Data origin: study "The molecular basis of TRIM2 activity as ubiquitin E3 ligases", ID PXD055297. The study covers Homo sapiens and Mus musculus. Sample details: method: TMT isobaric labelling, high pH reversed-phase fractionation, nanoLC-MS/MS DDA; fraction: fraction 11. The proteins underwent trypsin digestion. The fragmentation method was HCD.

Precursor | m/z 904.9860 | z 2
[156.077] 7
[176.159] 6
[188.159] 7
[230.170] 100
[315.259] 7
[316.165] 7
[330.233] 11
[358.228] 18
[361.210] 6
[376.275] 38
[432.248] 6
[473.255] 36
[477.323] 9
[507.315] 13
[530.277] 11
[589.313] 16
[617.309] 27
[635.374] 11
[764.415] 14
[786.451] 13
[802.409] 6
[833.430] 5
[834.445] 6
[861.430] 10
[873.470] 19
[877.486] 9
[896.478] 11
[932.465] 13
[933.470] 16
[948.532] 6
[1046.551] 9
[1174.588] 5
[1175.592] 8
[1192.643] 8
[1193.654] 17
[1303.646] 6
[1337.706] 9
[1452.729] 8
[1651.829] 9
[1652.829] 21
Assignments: 376.28 -> y1, 507.32 -> y2, 635.37 -> y3, 764.42 -> y4, 948.53 -> y6, 358.23 -> b1, 473.26 -> b2, 530.28 -> b3, 617.31 -> b4, 861.43 -> b6, 932.47 -> b7, 1174.59 -> b9, 330.23 -> a1, 589.31 -> a4, 833.43 -> a6, 896.48 -> parent-NH3++, 316.17 -> int(PFA), 230.17 -> tag ion, 1175.59 -> b9 isotope
Leading candidate: (+229.16)-QDGSPFAIEQMK(+229.16)
Confidence: confident
Could also be: none
Calculated monoisotopic mass: 1807.9544 Da; Error: +1.7 ppm; Intensity explained: 64%; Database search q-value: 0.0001; Protein: 3-hydroxyisobutyryl-CoA hydrolase, mitochondrial (Hibch, Q8QZS1); Organism: Mus musculus; Order not fixed by the main ion series: P5-F6